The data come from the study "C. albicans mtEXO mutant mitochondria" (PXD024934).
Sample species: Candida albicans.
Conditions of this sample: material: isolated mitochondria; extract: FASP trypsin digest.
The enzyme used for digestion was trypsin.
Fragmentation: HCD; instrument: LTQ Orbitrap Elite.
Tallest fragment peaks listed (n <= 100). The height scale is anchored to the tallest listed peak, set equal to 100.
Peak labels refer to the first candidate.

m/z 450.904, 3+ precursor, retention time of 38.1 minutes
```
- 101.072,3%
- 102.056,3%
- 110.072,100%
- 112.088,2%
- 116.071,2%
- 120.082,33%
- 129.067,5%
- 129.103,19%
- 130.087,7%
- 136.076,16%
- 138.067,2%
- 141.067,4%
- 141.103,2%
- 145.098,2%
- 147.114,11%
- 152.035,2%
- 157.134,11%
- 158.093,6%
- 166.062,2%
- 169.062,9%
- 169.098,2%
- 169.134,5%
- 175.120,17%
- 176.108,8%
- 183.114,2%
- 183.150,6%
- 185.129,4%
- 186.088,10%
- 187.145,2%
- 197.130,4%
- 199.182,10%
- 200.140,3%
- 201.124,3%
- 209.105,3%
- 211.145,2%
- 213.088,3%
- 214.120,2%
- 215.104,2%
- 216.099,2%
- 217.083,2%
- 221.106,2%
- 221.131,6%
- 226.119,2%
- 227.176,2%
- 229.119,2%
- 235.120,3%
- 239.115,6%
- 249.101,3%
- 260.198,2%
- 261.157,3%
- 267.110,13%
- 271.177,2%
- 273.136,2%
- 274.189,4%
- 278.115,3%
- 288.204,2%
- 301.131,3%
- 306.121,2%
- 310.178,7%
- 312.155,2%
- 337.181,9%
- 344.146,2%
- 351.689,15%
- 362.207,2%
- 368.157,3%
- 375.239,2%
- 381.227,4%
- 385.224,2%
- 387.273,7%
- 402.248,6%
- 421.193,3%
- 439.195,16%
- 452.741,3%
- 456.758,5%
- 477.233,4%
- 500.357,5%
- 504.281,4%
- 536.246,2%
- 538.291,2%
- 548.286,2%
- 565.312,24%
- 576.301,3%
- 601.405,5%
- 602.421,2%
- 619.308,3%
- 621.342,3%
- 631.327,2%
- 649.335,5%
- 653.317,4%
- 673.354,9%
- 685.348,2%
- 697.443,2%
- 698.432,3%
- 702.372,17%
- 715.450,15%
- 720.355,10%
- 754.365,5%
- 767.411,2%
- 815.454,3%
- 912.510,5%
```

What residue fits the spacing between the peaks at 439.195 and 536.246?
That is a gap of 97.051, so it matches proline (P) (residue mass 97.053).

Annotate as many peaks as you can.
{"175.120": "y1", "288.204": "y2", "402.248": "y3", "565.312": "y4", "702.372": "y5", "351.689": "y5²⁺", "815.454": "y6", "912.510": "y7", "456.758": "y7²⁺", "267.110": "b2", "368.157": "b3", "439.195": "b4", "536.246": "b5", "649.335": "b6", "158.093": "y1-NH3", "271.177": "y2-NH3", "385.224": "y3-NH3", "548.286": "y4-NH3", "685.348": "y5-NH3", "249.101": "b2-H2O", "631.327": "b6-H2O", "239.115": "a2", "621.342": "a6", "141.103": "internal AP-CO", "169.098": "internal AP", "183.150": "internal PI-CO", "211.145": "internal PI", "273.136": "internal HY-CO", "278.115": "internal YN", "301.131": "internal HY", "102.056": "Imm-E", "110.072": "Imm-H", "112.088": "Imm-R-NH3", "136.076": "Imm-Y"}

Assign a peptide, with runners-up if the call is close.
1. HETAPIHYNLR, probability 99%

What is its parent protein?
Galactokinase (GAL1, P56091), residues 252 to 262; it is shared, with other genes numbering 1.

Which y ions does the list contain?
y1, y2, y3, y4, y5, y6 and y7.